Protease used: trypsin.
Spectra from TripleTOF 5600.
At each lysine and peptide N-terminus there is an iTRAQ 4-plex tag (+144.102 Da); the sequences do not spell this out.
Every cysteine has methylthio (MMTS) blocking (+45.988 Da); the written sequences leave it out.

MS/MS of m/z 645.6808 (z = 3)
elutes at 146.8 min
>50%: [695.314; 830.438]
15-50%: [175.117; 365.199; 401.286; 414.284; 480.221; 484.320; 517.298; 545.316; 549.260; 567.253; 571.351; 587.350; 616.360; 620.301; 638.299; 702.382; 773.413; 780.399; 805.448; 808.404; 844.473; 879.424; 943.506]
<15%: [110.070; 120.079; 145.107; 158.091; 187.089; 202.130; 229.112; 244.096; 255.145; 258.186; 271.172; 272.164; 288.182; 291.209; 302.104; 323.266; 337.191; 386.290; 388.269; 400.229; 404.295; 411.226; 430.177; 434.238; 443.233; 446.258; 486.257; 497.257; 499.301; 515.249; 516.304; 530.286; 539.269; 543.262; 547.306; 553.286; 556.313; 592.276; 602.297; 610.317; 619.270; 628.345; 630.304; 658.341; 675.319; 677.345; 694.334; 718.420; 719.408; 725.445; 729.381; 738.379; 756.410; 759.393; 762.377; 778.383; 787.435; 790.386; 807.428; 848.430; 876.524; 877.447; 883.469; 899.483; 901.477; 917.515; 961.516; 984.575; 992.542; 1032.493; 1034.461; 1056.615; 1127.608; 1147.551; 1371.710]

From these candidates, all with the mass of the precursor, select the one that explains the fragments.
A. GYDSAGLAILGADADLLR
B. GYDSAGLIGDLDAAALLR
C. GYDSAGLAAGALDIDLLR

A. The number of matched b and y ions is 17 for A, 9 for B and 12 for C.

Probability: 0.99
Peak annotations: [(145.11, "cleaved tag"), (158.09, "y1-NH3"), (175.12, "y1"), (202.13, "b1"), (271.17, "y2-NH3"), (365.20, "b2"), (401.29, "y3"), (480.22, "b3"), (516.30, "y4"), (567.25, "b4"), (587.35, "y5"), (638.30, "b5"), (695.31, "b6"), (702.38, "y6"), (719.41, "y15-H2O^2+"), (773.41, "y7"), (780.40, "a7"), (790.39, "b7-H2O"), (808.40, "b7"), (830.44, "y8"), (879.42, "b8"), (943.51, "y9"), (1056.62, "y10")]